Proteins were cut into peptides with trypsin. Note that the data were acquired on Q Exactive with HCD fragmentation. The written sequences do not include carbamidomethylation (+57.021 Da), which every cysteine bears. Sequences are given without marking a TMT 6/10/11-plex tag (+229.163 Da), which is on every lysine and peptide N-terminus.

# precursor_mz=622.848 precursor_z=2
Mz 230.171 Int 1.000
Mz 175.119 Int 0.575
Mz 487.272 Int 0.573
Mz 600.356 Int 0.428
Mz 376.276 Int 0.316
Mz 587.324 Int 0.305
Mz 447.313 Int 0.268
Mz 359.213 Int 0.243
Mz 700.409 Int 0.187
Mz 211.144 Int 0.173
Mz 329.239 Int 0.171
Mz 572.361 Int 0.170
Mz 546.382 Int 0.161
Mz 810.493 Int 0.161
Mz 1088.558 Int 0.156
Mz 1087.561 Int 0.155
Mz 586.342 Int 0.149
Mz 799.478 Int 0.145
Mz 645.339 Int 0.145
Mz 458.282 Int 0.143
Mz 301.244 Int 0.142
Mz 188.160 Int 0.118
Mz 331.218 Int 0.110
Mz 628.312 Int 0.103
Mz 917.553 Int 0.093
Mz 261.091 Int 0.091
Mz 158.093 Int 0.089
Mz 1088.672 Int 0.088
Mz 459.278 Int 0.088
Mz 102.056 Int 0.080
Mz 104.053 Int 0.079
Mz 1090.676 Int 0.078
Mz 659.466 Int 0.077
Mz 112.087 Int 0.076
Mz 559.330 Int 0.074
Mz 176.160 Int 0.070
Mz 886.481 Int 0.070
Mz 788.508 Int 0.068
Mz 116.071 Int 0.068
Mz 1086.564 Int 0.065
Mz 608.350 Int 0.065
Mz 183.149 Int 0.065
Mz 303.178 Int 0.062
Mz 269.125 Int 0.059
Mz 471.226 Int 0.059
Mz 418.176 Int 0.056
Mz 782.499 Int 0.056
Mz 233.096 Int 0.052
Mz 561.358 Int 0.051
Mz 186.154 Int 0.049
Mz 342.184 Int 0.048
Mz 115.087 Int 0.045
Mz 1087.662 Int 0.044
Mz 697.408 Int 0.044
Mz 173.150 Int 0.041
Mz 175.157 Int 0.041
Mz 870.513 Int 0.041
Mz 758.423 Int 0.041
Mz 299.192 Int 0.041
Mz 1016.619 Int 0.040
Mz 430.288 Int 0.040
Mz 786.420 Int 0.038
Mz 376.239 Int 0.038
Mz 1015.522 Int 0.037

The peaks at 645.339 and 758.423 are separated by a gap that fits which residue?
Difference 113.084, in line with leucine or isoleucine (L/I) (residue mass 113.084).

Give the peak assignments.
230.171 is cleaved tag, 175.119 is y1, 487.272 is b2, 600.356 is b3, 359.213 is b1, 572.361 is a3, 810.493 is b5, 645.339 is y5, 331.218 is a1, 628.312 is y5-NH3, 158.093 is y1-NH3, 459.278 is a2, 102.056 is imm(E), 104.053 is imm(M), 112.087 is imm(R-NH3), 886.481 is y7, 471.226 is PLME internal, 418.176 is y3-NH3, 782.499 is a5, 342.184 is PLM internal, 697.408 is b4, 758.423 is y6

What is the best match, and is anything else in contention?
EQIPLMER
P(correct): 0.99
Likely interfering peptide: VEEIVAK/2 at m/z 623.40, with 376.276 is y1, 447.313 is y2, 458.282 is b2, 546.382 is y3, 587.324 is b3, 659.466 is y4, 700.409 is b4, 788.508 is y5, 799.478 is b5, 870.513 is b6, 917.553 is y6